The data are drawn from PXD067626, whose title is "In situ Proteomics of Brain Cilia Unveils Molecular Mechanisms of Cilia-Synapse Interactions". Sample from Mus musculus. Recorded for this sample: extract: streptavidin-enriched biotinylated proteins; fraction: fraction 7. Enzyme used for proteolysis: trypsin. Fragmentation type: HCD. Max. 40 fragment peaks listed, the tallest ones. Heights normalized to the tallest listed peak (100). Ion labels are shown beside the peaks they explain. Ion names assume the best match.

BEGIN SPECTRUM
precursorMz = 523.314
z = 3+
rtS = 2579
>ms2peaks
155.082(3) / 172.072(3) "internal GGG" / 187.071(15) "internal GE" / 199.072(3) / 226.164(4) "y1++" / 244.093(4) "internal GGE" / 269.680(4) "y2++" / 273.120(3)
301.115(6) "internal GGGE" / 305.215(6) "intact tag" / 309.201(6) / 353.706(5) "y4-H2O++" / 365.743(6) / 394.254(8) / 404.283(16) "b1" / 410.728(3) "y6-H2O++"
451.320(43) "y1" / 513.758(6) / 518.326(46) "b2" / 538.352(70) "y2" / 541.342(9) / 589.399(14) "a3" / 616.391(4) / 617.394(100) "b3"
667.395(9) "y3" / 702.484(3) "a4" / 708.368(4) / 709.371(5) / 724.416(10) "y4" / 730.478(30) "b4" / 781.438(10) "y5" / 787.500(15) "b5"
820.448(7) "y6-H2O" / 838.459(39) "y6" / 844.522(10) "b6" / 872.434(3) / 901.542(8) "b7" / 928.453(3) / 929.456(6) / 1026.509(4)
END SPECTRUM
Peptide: [TMTpro]-VNVLGGGESK[TMTpro] (prob. 99%)
PTMs: a TMTpro tag on the N-terminus and a TMTpro tag on K10 | Molecular formula: C56[13C]14H120N14[15N]4O21 | Theoretical neutral mass: 1566.9227 Da | Matched intensity: 86% | Bonds covered: 9 of 9 | Measured neutral mass: 1566.920 Da | Order taken from the database: none